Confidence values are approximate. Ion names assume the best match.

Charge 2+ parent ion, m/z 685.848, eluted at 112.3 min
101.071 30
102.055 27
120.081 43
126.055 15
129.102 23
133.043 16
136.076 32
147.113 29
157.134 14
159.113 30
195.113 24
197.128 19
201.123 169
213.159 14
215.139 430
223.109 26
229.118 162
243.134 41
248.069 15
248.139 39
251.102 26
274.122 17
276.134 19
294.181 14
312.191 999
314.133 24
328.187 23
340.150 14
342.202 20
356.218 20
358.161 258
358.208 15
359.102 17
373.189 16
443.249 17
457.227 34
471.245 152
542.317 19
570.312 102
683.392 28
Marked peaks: 215.139 [y2 +PV]; 312.191 [y3 +P]; 229.118 [b2 +DL]; 358.161 [b3 +E]; 471.245 [b4 +I]; 570.312 [b5 +V]; 683.392 [b6 +L]; 197.128 [y2-H2O]; 294.181 [y3-H2O]; 340.150 [b3-H2O]; 201.123 [a2]; 443.249 [a4]; 542.317 [a5]; 195.113 [internal PP]; 213.159 [internal IV]; 243.134 [internal LE]; 248.069 [internal C[Carbamidomethyl]S]; 274.122 [internal LC[Carbamidomethyl]]; 314.133 [internal SEP]; 342.202 [internal EIV]; 356.218 [internal LEI]; 373.189 [internal VLC[Carbamidomethyl]]; 102.055 [imm E]; 133.043 [imm C(cam)]
Assignment: DLEIVLC[Carbamidomethyl]SEPPV (secure)
Molecular formula: C60H99N13O21S
Monoisotopic mass: 1369.6799 Da
Intensity explained: 86%
Source protein: Calretinin (Calb2, Q08331)
Position in protein: 260-271
Species: Mus musculus
Observed mass: 1369.681 Da
Order not fixed by the main ion series: D1-L2, C7-E9, P11-V12

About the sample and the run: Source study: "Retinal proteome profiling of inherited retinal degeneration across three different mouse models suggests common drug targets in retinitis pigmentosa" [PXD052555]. Biological source: Mus musculus. Conditions of this sample: material: retina; genotype: Pde6b rd10 homozygous; health: retinitis pigmentosa model; time: postnatal day 38; setting: dark rearing to postnatal day 28, then cyclic light rearing for 9 days; sex: male. Enzymatic digestion was performed using trypsin. MS/MS on Q Exactive, fragmentation by HCD.